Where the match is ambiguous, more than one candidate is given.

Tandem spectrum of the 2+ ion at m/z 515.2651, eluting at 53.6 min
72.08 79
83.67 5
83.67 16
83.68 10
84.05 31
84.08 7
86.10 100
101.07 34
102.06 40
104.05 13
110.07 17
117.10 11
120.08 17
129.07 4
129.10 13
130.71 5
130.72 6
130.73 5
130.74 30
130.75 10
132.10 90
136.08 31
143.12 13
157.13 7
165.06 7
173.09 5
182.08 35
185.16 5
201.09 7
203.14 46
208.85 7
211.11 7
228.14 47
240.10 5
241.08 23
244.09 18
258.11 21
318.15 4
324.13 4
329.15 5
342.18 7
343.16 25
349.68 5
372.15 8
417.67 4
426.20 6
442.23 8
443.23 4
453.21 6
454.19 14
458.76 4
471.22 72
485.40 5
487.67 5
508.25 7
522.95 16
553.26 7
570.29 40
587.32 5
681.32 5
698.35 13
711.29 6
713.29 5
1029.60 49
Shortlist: {"VQNEVQEAL": 0.99}
Modified residues: none
Molecular formula: C43H72N12O17
Monoisotopic mass: 1028.5138 Da
Cleavages seen: 7 of 8
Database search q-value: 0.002
Protein: Nucleoprotein TPR (TPR, P12270)
Residues: 1043-1051
Protein's organism: Homo sapiens
Neutral mass: 1028.516 Da
Assignments: 72.08 = Imm-V; 84.05 = Imm-E-H2O; 86.10 = Imm-L/I; 101.07 = Imm-Q; 102.06 = Imm-E; 132.10 = y1; 173.09 = internal EA-CO; 201.09 = internal EA; 203.14 = y2; 211.11 = b2-NH3; 228.14 = b2; 240.10 = internal QE-H2O; 244.09 = internal NE; 258.11 = internal QE; 329.15 = internal QEA; 342.18 = b3; 343.16 = internal NEV; 372.15 = internal QNE; 442.23 = y4-H2O; 443.23 = a4; 453.21 = b4-H2O; 454.19 = b4-NH3; 471.22 = b4; 553.26 = b5-NH3; 570.29 = b5; 681.32 = b6-NH3; 698.35 = b6

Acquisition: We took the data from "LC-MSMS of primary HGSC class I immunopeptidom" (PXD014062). Sample species: Homo sapiens. Experimental condition: material: ovarian tumor tissue; clinical group: high-grade serous ovarian carcinoma; extract: MHC class I immunoprecipitated peptides (W6/32). A protease was not used on the sample before the peptides were measured. Acquired on Q Exactive HF.